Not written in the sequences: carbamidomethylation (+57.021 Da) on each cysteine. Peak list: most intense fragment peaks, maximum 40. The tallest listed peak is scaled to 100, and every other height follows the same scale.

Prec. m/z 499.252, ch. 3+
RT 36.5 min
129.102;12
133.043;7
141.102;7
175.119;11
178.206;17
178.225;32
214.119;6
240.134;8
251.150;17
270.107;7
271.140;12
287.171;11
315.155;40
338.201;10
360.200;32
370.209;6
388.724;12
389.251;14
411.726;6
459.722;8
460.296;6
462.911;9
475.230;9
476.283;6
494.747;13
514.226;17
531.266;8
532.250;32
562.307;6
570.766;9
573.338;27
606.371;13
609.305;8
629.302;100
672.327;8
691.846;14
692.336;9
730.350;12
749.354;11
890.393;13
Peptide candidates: {"LK(gg)LHCTPGDGQR": 0.99}
Matched intensity: 55%
Bonds covered: 10 of 11
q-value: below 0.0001
Protein match: 2',5'-phosphodiesterase 12 (PDE12, Q6L8Q7)
Order not shown by the fragments: G10-Q11
Peak labels: 175.12 = y(1)+, 360.20 = y(3)+, 475.23 = y(4)+, 532.25 = y(5)+, 629.30 = y(6)+, 315.16 = y(6)++, 730.35 = y(7)+, 890.39 = y(8)+, 514.23 = y(9)++, 570.77 = y(10)++, 691.85 = y(11)++, 606.37 = b(4)+, 251.15 = LH internal, 270.11 = PGD internal, 133.04 = imm C(cam)

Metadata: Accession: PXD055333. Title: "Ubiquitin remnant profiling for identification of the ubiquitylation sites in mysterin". Sample from Homo sapiens. Sample details: strain: HEK293T; material: cells; genotype: mysterin wild type overexpression; extract: K-ε-GG ubiquitin remnant peptide enrichment. Protease: trypsin. MS/MS on Orbitrap Fusion Lumos, fragmentation by HCD.